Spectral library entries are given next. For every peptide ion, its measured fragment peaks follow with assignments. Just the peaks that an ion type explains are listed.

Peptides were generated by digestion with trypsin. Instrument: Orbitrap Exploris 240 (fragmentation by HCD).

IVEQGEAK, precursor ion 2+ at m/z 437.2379
	101.0712/25 imm Q
	102.0553/26 imm E
	129.1025/71 y1-H2O
	130.0864/26 y1-NH3
	147.1130/34 y1
	185.1649/100 a2
	213.1604/20 b2
	218.1500/56 y2
	258.1104/15 internal GEA
	404.2157/24 y4
	532.2723/19 y5
	643.3058/23 y6-H2O
	661.3140/57 y6
	760.3800/43 y7
P(correct): 99%